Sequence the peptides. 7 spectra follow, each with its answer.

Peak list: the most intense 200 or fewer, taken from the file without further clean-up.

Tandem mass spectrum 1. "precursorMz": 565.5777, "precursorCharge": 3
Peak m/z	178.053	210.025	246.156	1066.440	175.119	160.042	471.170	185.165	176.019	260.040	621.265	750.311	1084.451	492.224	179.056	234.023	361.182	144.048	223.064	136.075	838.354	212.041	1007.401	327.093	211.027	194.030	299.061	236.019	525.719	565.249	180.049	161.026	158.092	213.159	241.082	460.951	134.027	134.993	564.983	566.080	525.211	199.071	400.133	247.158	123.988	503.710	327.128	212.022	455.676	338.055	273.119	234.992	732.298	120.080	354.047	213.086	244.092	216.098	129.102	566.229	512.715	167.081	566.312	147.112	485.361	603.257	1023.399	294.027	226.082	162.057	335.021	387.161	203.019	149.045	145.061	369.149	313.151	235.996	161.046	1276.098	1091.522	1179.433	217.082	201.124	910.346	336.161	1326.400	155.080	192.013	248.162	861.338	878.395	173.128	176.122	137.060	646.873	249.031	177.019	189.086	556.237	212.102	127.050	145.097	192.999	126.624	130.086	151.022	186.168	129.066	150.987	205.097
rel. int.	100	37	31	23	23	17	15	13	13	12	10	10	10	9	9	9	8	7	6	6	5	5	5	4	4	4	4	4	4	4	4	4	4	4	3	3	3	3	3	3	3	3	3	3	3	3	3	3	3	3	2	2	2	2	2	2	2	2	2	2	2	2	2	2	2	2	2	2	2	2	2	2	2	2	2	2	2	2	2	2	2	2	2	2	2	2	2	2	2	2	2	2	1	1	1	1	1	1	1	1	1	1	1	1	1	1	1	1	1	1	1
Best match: VIENTDGSEEEMDAR
P(correct): 99%
Competing matches: none
Calculated mass: 1693.7101 Da; Mass error: +0.7 ppm; Intensity explained: 22%; Bonds covered: 8 of 14; Protein's organism: Mus musculus
Fragment assignments:
  158.092 y1-NH3
  175.119 y1
  176.122 y1 isotope
  185.165 a2
  186.168 a2 isotope
  213.159 b2
  246.156 y2
  247.158 y2 isotope
  361.182 y3
  492.224 y4
  603.257 y5-H2O
  621.265 y5
  732.298 y6-H2O
  750.311 y6
  861.338 y7-H2O
  1023.399 y9

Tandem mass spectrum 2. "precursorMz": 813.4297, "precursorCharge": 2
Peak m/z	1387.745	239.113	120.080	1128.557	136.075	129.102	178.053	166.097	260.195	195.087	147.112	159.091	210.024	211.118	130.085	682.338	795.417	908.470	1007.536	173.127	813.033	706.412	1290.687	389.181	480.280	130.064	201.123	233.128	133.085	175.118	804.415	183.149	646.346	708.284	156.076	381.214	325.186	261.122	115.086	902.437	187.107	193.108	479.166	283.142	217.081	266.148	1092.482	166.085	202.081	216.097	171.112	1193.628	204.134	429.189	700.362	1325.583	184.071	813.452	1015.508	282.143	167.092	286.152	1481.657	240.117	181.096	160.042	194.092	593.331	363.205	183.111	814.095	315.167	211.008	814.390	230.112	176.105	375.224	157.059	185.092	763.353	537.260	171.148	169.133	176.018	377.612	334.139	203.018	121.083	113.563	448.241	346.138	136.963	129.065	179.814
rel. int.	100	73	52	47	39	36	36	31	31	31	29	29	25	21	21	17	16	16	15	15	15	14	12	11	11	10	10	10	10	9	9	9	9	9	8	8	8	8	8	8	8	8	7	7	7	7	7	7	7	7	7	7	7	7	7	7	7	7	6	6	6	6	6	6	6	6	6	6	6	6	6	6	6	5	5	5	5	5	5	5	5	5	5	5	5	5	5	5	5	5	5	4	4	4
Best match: HTPPSVVSDLFADIK
P(correct): 99%
Competing matches: none
Calculated mass: 1624.8461 Da; Mass error: -0.8 ppm; Intensity explained: 42%; Bonds covered: 10 of 14; Protein's organism: Mus musculus
Fragment assignments:
  120.080 immonium F
  121.083 immonium F isotope
  129.102 y1-H2O
  130.085 y1-NH3
  147.112 y1
  211.118 a2
  239.113 b2
  240.117 b2 isotope
  260.195 y2
  282.143 int. PPS
  334.139 int. FAD
  375.224 y3
  381.214 int. PPSV
  480.280 int. PPSVV
  593.331 y5
  706.412 y6
  804.415 prec-H2O²⁺
  902.437 b9-H2O
  908.470 y8
  1007.536 y9
  1015.508 b10-H2O
  1193.628 y11
  1290.687 y12
  1387.745 y13

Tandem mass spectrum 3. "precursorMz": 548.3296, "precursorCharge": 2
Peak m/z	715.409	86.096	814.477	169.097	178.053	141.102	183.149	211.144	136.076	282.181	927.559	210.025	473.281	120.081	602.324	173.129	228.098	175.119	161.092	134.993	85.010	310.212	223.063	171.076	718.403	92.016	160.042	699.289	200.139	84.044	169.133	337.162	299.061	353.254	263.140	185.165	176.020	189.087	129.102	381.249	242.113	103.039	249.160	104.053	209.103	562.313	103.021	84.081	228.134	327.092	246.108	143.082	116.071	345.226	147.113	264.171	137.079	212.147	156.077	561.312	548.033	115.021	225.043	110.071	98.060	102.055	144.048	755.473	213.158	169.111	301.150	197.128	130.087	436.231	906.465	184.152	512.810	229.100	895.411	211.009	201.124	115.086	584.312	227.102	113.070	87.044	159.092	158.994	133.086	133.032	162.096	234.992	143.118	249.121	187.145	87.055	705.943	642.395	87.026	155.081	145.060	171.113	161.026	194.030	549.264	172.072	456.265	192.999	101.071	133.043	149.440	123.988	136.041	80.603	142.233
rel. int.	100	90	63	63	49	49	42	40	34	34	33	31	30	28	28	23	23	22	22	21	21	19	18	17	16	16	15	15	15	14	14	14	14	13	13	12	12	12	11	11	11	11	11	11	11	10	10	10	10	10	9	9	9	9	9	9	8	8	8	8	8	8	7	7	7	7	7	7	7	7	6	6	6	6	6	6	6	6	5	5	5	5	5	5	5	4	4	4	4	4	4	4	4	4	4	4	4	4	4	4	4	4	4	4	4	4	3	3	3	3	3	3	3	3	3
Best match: APLVLEQGLR
P(correct): 99%
Competing matches: none
Calculated mass: 1094.6448 Da; Mass error: -0.1 ppm; Intensity explained: 39%; Bonds covered: 8 of 9; Protein's organism: Mus musculus
Fragment assignments:
  84.044 immonium E-H2O
  86.096 immonium L/I
  101.071 immonium Q
  102.055 immonium E
  141.102 a2
  169.097 b2
  175.119 y1
  264.171 b3-H2O
  282.181 b3
  310.212 int. PLV
  345.226 y3
  353.254 a4
  381.249 b4
  473.281 y4
  512.810 y9²⁺
  584.312 y5-H2O
  602.324 y5
  715.409 y6
  814.477 y7
  927.559 y8

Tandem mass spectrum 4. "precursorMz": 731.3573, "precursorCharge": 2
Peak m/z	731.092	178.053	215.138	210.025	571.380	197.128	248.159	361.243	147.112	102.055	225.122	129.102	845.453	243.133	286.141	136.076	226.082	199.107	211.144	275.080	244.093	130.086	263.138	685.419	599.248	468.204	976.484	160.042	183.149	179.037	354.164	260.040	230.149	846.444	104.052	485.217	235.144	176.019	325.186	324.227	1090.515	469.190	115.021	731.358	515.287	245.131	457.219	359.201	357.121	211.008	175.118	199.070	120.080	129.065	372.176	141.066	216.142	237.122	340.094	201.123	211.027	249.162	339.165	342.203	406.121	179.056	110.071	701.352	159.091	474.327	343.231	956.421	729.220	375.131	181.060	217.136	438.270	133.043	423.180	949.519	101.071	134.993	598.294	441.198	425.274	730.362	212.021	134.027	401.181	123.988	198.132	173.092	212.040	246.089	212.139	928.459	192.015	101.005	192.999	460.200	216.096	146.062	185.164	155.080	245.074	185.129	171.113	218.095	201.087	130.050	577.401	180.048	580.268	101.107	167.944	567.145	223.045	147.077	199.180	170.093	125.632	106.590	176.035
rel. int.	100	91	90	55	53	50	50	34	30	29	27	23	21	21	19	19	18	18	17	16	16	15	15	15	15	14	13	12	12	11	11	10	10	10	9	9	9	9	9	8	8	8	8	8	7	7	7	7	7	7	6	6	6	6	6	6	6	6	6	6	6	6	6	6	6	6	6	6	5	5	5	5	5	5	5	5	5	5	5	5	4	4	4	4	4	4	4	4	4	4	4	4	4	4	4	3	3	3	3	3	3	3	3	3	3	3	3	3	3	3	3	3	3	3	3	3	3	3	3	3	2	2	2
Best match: ELENMC[+57.0215]NPIITK
P(correct): 99%
Competing matches: none
Calculated mass: 1460.7003 Da; Mass error: -0.2 ppm; Intensity explained: 42%; Bonds covered: 10 of 11
Fragment assignments:
  101.107 immonium K
  102.055 a1
  104.052 immonium M
  129.102 y1-H2O
  130.086 y1-NH3
  133.043 immonium C(cam)
  147.112 y1
  215.138 a2
  216.142 a2 isotope
  225.122 b2-H2O
  230.149 y2-H2O
  243.133 b2
  248.159 y2
  249.162 y2 isotope
  324.227 int. PII
  325.186 int. NPI
  343.231 y3-H2O
  354.164 b3-H2O
  357.121 int. ENM-H2O
  361.243 y3
  372.176 b3
  375.131 int. ENM
  406.121 int. NMC[+57.0215]
  425.274 int. PIIT
  438.270 int. NPII
  468.204 b4-H2O
  469.190 b4-NH3
  474.327 y4
  485.217 int. C[+57.0215]NPI
  571.380 y5
  599.248 b5-H2O
  685.419 y6
  731.358 prec²⁺
  845.453 y7
  976.484 y8

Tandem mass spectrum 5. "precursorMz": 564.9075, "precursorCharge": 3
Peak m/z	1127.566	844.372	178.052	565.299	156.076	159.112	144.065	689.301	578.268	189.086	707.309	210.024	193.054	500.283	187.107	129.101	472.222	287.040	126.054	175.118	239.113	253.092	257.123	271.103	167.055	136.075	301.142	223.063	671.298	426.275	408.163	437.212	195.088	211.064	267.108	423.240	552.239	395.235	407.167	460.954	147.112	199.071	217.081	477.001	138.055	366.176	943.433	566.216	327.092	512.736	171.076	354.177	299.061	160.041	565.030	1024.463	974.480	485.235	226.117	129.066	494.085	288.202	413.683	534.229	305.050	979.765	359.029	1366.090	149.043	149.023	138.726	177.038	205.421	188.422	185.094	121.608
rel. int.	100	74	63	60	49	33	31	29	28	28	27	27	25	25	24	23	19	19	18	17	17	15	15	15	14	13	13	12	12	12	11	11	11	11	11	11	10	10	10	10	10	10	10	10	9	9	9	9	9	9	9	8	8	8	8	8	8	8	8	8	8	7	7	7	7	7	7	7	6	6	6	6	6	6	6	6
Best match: DTEEGHPQQPSETHT
P(correct): 90%
Competing matches: none
Calculated mass: 1691.7023 Da; Mass error: -1.0 ppm; Intensity explained: 9%; Bonds covered: 4 of 14; Protein's organism: Mus musculus
Fragment assignments:
  129.066 y2²⁺
  189.086 a2
  199.071 b2-H2O
  217.081 b2
  239.113 y2-H2O
  257.123 y2
  512.736 y9²⁺
  671.298 y6
  1024.463 y9

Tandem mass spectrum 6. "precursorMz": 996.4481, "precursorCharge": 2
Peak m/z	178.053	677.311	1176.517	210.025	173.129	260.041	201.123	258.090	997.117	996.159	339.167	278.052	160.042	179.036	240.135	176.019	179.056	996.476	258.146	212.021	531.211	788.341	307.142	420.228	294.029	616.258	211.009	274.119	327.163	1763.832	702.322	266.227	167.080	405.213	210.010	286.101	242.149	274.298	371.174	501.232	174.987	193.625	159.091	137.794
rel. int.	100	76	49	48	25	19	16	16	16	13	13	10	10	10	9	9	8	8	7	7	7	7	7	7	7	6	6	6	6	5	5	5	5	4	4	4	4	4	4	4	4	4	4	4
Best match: TVGSLNEDPC[+57.0215]IEPC[+57.0215]LC[+57.0215]K
P(correct): 90%
Competing matches: none
Calculated mass: 1990.8798 Da; Mass error: +0.9 ppm; Intensity explained: 36%; Bonds covered: 6 of 16; Protein's organism: Mus musculus
Fragment assignments:
  173.129 a2
  201.123 b2
  240.135 b3-H2O
  258.146 b3
  307.142 y2
  327.163 b4-H2O
  371.174 int. PC[+57.0215]I
  420.228 y3
  677.311 y5
  788.341 y6-H2O
  1176.517 y9

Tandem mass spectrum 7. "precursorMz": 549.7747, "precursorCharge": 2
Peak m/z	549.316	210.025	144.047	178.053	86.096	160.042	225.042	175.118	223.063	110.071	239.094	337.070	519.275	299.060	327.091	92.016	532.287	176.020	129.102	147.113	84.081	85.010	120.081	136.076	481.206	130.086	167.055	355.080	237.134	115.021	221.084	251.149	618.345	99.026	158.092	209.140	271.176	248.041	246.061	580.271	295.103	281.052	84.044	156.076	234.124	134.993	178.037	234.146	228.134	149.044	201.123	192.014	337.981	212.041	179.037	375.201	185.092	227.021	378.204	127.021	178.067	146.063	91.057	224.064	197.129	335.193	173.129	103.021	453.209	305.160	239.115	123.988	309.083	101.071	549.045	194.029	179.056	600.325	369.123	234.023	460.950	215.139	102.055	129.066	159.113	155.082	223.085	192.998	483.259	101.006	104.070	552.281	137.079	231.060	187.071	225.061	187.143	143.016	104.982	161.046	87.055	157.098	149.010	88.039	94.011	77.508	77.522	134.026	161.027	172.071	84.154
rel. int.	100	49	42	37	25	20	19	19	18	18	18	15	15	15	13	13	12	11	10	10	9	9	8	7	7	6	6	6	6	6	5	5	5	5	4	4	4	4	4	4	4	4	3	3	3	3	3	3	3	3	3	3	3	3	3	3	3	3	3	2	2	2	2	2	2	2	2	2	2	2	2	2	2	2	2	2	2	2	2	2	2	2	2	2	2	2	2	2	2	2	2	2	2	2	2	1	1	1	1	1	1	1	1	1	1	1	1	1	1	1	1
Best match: DDIHVPSTSK
P(correct): 99%
Competing matches: none
Calculated mass: 1097.5353 Da; Mass error: -0.4 ppm; Intensity explained: 17%; Bonds covered: 7 of 9; Protein's organism: Mus musculus
Fragment assignments:
  84.081 immonium K-NH3
  86.096 immonium L/I
  88.039 a1
  110.071 immonium H
  129.102 y1-H2O
  130.086 y1-NH3
  147.113 y1
  231.060 b2
  234.146 y2
  335.193 y3
  378.204 y7²⁺
  453.209 a4
  481.206 b4
  483.259 y9-H2O²⁺
  519.275 y5
  552.281 a5
  580.271 b5
  600.325 y6-H2O
  618.345 y6

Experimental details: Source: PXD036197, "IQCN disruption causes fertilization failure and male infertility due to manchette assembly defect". This sample is of Mus musculus origin. The study examines how loss of the IQ-motif protein IQCN causes sperm head defects and fertilization failure. Calmodulin was immunoprecipitated from testes of wild-type and Iqcn knockout mice (two per group) and co-precipitated proteins were quantified label-free by LC-MS to find calmodulin-binding proteins altered by IQCN loss. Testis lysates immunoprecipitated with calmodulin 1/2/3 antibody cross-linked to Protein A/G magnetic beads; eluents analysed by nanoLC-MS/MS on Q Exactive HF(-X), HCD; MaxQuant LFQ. Protease used: trypsin. Acquisition instrument: Q Exactive HF. Fragment peaks have been charge-reduced to 1+ wherever their charge could be determined.